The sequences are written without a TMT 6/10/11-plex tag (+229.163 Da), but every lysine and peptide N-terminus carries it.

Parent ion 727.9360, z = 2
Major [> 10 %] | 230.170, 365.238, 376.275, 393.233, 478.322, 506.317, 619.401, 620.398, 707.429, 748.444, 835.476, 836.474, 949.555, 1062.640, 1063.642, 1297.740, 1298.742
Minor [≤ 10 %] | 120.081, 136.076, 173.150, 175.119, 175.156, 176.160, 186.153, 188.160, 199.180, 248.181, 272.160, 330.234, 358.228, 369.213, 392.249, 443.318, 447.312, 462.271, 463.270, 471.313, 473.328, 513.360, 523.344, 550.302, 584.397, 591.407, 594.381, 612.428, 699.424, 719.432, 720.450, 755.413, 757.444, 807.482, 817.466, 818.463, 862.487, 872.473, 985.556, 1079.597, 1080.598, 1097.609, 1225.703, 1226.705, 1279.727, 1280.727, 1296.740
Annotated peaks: y1 (376.275) | y2 (523.344) | y3 (620.398) | y4 (707.429) | y5 (836.474) | y6 (949.555) | y7 (1062.640) | b1 (393.233) | b2 (506.317) | b3 (619.401) | b4 (748.444) | b5 (835.476) | b7 (1079.597) | y5-18 (818.463) | b5-18 (817.466) | a1 (365.238) | a2 (478.322) | a3 (591.407) | a4 (720.450) | a5 (807.482) | imm F (120.081) | imm Y (136.076) | intact tag (230.170) | y7 13C (1063.642)
Best hit: YLIESPFK - 99%
PTMs: only the fixed ones
Intensity explained: 75%
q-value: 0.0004
Measured neutral mass: 1453.857 Da
Order not shown by the fragments: none

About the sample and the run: Source organism: Drosophila melanogaster. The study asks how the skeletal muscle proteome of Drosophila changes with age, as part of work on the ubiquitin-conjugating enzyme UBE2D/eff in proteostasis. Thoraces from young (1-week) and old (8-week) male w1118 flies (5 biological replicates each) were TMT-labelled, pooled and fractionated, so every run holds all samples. The sample: run type: fraction series; strain: w1118; material: thorax (skeletal muscle), male; mixed conditions: age 1 week and 8 weeks; fraction: 8. Cleavage enzyme: trypsin. MS2 spectra: HCD, acquired on Orbitrap Fusion.